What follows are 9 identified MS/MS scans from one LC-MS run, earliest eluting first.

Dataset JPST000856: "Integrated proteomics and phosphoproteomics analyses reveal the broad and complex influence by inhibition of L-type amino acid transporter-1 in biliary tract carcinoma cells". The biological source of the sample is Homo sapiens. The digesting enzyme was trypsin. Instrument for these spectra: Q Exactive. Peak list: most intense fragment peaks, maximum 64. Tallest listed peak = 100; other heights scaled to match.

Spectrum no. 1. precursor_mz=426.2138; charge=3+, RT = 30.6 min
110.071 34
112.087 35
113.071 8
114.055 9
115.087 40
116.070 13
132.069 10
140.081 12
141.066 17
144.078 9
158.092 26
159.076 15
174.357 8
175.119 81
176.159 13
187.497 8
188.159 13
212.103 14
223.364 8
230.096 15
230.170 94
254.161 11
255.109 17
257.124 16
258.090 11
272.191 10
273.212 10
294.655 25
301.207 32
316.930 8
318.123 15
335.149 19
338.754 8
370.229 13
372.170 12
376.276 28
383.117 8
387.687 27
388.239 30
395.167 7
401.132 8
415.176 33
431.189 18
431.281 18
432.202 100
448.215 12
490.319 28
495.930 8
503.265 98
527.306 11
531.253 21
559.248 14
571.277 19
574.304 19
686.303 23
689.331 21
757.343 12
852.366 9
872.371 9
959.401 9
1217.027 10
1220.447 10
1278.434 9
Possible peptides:
* [+229.1629]-ASDADRPC[+57.0215]R (99%)
PTMs: a TMT 6/10/11-plex tag on the N-terminus and carbamidomethylation on C8
Mass error: +0.2 ppm
Matched intensity: 60%
Peaks accounted for:
112.09 → imm R-17
158.09 → y1-17
175.12 → y1
230.10 → int(PC[+57.0215]-28)
230.17 → tag ion
254.16 → int(RP)
258.09 → int(PC[+57.0215])
273.21 → a1
294.66 → y4^2+
301.21 → b1
318.12 → y2-17
335.15 → y2
370.23 → b2-18
387.69 → y6^2+
388.24 → b2
415.18 → y3-17
432.20 → y3
503.27 → b3
571.28 → y4-17
574.30 → b4
686.30 → y5-17
689.33 → b5
757.34 → y6-17
872.37 → y7-17
959.40 → y8-17

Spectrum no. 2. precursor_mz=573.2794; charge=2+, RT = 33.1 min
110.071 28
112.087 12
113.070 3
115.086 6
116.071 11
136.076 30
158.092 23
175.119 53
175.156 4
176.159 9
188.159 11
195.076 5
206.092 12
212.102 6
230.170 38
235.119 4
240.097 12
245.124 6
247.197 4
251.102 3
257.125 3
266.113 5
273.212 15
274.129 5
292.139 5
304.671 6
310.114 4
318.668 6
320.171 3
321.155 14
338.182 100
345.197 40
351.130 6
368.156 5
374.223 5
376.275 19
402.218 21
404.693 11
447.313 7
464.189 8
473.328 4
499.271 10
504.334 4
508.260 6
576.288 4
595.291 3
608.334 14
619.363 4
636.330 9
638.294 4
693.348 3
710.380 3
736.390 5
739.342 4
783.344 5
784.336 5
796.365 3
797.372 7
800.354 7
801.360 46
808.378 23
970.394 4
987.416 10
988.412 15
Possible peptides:
* [+229.1629]-DGPHGDYR (99%)
PTMs: a TMT 6/10/11-plex tag on the N-terminus
Mass error: -1.9 ppm
Matched intensity: 66%
Peaks accounted for:
110.07 → imm H
112.09 → imm R-17
136.08 → imm Y
158.09 → y1-17
175.12 → y1
230.17 → tag ion
235.12 → int(PH)
292.14 → int(GPH)
310.11 → int(HGD)
318.67 → b4^2+
320.17 → y2-18
321.16 → y2-17
338.18 → y2
345.20 → b1
374.22 → a2
402.22 → b2
404.69 → b6^2+
499.27 → b3
608.33 → a4
636.33 → b4
693.35 → b5
784.34 → y7-17
801.36 → y7
808.38 → b6

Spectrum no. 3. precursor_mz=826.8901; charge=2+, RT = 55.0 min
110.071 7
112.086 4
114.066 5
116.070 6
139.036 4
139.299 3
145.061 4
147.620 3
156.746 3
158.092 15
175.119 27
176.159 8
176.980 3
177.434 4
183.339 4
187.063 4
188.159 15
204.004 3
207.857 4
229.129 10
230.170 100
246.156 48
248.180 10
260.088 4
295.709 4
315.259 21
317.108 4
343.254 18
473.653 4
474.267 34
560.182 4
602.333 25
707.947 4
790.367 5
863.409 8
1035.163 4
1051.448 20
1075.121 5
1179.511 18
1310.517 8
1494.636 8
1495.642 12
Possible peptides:
* [+229.1629]-ISGDTC[+57.0215]SGGDVEAR (90%)
PTMs: a TMT 6/10/11-plex tag on the N-terminus and carbamidomethylation on C6
Mass error: -1.1 ppm
Matched intensity: 74%
Peaks accounted for:
112.09 → imm R-17
145.06 → int(SG)
158.09 → y1-17
175.12 → y1
229.13 → y2-17
230.17 → tag ion
246.16 → y2
260.09 → int(SGD)
315.26 → a1
317.11 → int(SGGD)
343.25 → b1
474.27 → y4
602.33 → b4
790.37 → y8
863.41 → b6
1051.45 → y10
1179.51 → b10
1310.52 → y13

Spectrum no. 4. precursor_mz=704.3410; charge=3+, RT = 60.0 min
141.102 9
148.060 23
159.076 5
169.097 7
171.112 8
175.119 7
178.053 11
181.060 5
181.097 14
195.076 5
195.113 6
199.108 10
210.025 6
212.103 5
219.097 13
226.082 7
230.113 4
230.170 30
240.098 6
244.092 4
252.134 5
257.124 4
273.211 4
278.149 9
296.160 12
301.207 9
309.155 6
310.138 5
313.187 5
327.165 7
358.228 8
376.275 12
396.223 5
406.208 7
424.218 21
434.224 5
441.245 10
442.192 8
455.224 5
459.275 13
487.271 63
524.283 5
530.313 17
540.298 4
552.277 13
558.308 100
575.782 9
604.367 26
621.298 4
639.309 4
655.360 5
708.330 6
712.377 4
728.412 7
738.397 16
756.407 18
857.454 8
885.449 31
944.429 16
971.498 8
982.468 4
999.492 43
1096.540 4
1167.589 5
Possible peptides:
* [+229.1629]-AGEAPTENPAPPTQQSSAE (99%)
PTMs: a TMT 6/10/11-plex tag on the N-terminus
Mass error: -0.3 ppm
Matched intensity: 81%
Peaks accounted for:
141.10 → int(AP-28)
148.06 → y1
159.08 → int(SA)
169.10 → int(AP)
171.11 → int(PT-28)
181.10 → int(PT-18)
195.11 → int(PP)
199.11 → int(PT)
212.10 → int(NP)
219.10 → y2
226.08 → int(EN-18)
230.11 → int(TQ)
230.17 → tag ion
244.09 → int(EN)
257.12 → int(QQ)
273.21 → a1
278.15 → int(PPT-18)
296.16 → int(PPT)
301.21 → b1
309.16 → int(PTQ-18)
327.17 → int(PTQ)
358.23 → b2
424.22 → int(PPTQ)
442.19 → int(PTEN)
455.22 → int(PTQQ)
459.28 → a3
487.27 → b3
530.31 → a4
540.30 → b4-18
552.28 → int(PPTQQ)
558.31 → b4
639.31 → int(PPTQQS)
655.36 → b5
728.41 → a6
738.40 → b6-18
756.41 → b6
857.45 → a7
885.45 → b7
944.43 → y9
971.50 → a8
982.47 → b8-17
999.49 → b8
1096.54 → b9
1167.59 → b10

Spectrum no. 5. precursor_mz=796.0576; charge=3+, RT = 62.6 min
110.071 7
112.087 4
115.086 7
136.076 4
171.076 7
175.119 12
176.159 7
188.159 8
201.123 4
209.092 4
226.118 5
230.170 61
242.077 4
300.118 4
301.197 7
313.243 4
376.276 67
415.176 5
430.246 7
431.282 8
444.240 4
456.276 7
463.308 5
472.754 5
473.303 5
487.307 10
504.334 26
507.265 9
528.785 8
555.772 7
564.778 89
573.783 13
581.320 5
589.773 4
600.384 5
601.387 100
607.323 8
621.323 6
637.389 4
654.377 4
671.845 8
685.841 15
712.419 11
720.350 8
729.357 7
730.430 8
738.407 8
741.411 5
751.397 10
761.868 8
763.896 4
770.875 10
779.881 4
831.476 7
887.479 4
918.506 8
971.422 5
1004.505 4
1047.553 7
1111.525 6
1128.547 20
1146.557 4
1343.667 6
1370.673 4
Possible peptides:
* [+229.1629]-SRPTSEGS[+79.9663]DIESTEPQK[+229.1629] (99%)
PTMs: a TMT 6/10/11-plex tag on the N-terminus, phosphorylation on S8 and a TMT 6/10/11-plex tag on K17
Mass error: +1.8 ppm
Matched intensity: 69%
Peaks accounted for:
112.09 → imm R-17
226.12 → int(PQ)
230.17 → tag ion
301.20 → y3^2+
376.28 → y1
444.24 → b6^2+
456.28 → b2-17
472.75 → b7^2+
473.30 → b2
487.31 → y2-17
504.33 → y2
507.27 → b8-98^2+
564.78 → b9-98^2+
601.39 → y3
621.32 → b10-98^2+
654.38 → b4-17
685.84 → b11-98^2+
712.42 → y4-18
729.36 → b12-98^2+
730.43 → y4
741.41 → b5-17
779.88 → b13-98^2+
831.48 → y5
887.48 → b6
918.51 → y6
1047.55 → y7
1128.55 → b9-98
1370.67 → b11-98

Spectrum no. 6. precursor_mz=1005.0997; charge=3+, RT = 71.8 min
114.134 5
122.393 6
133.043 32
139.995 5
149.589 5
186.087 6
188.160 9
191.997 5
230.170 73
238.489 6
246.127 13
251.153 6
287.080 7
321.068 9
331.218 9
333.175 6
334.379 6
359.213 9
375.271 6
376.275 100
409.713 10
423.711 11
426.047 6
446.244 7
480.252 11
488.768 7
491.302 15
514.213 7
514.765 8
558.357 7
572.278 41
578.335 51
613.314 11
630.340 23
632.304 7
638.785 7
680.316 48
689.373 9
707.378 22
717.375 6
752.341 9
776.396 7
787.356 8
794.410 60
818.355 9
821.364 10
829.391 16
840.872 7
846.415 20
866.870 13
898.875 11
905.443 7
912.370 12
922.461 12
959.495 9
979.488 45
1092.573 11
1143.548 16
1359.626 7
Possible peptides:
* [+229.1629]-ERDSELS[+79.9663]DTDSGC[+57.0215]C[+57.0215]LGQSESDK[+229.1629] (99%)
PTMs: a TMT 6/10/11-plex tag on the N-terminus, phosphorylation on S7, carbamidomethylation on C13, carbamidomethylation on C14 and a TMT 6/10/11-plex tag on K22
Mass error: +1.4 ppm
Matched intensity: 78%
Peaks accounted for:
133.04 → imm C(cam)
186.09 → int(GQ)
230.17 → tag ion
321.07 → int(C[+57.0215]C[+57.0215])
331.22 → a1
359.21 → b1
376.28 → y1
423.71 → b5^2+
480.25 → b6^2+
491.30 → y2
514.77 → b7-98^2+
572.28 → b8-98^2+
578.34 → y3
613.31 → b3-17
630.34 → b3
680.32 → b10-98^2+
689.37 → a4
707.38 → y4
717.38 → b4
752.34 → b12-98^2+
776.40 → y5-18
794.41 → y5
829.39 → b5-17
846.42 → b5
905.44 → y6-17
912.37 → b14-98^2+
922.46 → y6
959.50 → b6
979.49 → y7
1092.57 → y8
1143.55 → b8-98
1359.63 → b10-98

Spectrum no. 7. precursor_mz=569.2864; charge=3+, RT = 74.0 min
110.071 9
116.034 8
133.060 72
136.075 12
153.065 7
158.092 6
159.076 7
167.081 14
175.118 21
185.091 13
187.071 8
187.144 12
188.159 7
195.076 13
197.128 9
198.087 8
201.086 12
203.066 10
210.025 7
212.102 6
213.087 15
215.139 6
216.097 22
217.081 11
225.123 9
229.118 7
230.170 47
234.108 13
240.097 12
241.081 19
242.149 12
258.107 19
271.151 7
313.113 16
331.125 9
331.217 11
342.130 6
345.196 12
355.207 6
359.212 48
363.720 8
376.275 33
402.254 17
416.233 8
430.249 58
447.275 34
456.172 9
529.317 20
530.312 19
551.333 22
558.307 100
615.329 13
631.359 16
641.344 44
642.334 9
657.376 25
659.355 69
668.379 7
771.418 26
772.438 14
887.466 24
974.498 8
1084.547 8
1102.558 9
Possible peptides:
* [+229.1629]-EAQTLDSQIQETN (99%)
PTMs: a TMT 6/10/11-plex tag on the N-terminus
Mass error: +0.3 ppm
Matched intensity: 63%
Peaks accounted for:
116.03 → y1-17
133.06 → y1
187.14 → int(TL-28)
197.13 → int(TL-18)
203.07 → int(DS)
215.14 → int(TL)
216.10 → y2-18
217.08 → y2-17
229.12 → int(LD)
230.17 → tag ion
234.11 → y2
240.10 → int(QE-18)
242.15 → int(QI)
258.11 → int(QE)
313.11 → int(DSQ-18)
331.13 → int(DSQ)
331.22 → a1
359.21 → b1
402.25 → a2
430.25 → b2
530.31 → a3
558.31 → b3
631.36 → a4
641.34 → b4-18
642.33 → b4-17
659.36 → b4
772.44 → b5
887.47 → b6
974.50 → b7
1084.55 → b8-18
1102.56 → b8

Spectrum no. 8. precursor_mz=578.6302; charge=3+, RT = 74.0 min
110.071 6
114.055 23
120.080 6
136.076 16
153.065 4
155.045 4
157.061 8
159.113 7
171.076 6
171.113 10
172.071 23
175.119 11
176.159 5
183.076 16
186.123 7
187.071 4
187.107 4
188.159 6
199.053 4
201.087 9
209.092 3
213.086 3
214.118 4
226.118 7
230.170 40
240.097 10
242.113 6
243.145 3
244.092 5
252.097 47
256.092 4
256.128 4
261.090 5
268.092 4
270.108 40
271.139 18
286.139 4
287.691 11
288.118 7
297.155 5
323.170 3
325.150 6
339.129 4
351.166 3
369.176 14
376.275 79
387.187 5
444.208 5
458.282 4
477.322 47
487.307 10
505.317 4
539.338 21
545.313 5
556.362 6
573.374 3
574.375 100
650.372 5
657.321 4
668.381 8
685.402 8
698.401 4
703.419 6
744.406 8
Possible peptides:
* [+42.0106]-ASSVGNVADSTEPTK[+229.1629] (99%)
PTMs: acetylation on the N-terminus and a TMT 6/10/11-plex tag on K15
Mass error: +0.3 ppm
Matched intensity: 65%
Peaks accounted for:
114.06 → b1
159.11 → int(SV-28)
171.11 → int(VA)
172.07 → int(GN)
183.08 → b2-18
186.12 → int(NV-28)
187.07 → int(AD)
187.11 → int(SV)
201.09 → b2
214.12 → int(NV)
230.17 → tag ion
270.11 → b3-18
271.14 → int(VGN)
286.14 → int(VAD)
287.69 → y3^2+
288.12 → b3
369.18 → b4-18
376.28 → y1
387.19 → b4
444.21 → b5
477.32 → y2
556.36 → y3-18
574.38 → y3
657.32 → b7
685.40 → y4-18
703.42 → y4

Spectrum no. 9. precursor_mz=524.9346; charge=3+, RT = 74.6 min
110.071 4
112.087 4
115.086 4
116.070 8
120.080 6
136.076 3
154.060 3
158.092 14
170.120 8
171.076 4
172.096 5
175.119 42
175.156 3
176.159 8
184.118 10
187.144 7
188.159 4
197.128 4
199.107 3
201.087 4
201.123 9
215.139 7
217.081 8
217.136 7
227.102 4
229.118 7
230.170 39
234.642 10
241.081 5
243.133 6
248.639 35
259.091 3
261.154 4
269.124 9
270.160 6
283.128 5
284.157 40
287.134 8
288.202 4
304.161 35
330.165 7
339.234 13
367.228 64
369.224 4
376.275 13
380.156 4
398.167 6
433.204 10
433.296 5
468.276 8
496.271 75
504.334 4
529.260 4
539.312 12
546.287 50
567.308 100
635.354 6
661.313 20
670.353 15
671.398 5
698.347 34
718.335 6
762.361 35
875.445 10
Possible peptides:
* [+229.1629]-HEAMITDLEER (99%)
PTMs: a TMT 6/10/11-plex tag on the N-terminus
Mass error: +0.2 ppm
Matched intensity: 82%
Peaks accounted for:
110.07 → imm H
112.09 → imm R-17
158.09 → y1-17
175.12 → y1
184.12 → b1^2+
187.14 → int(IT-28)
197.13 → int(IT-18)
201.09 → int(EA)
201.12 → int(DL-28)
215.14 → int(IT)
217.08 → int(TD)
229.12 → int(DL)
230.17 → tag ion
241.08 → int(EE-18)
243.13 → int(LE)
248.64 → b2^2+
259.09 → int(EE)
284.16 → b3^2+
287.13 → y2-17
304.16 → y2
330.17 → int(ITD)
339.23 → a1
367.23 → b1
433.20 → y3
468.28 → a2
496.27 → b2
529.26 → y4-17
539.31 → a3
546.29 → y4
567.31 → b3
661.31 → y5
670.35 → a4
698.35 → b4
762.36 → y6
875.45 → y7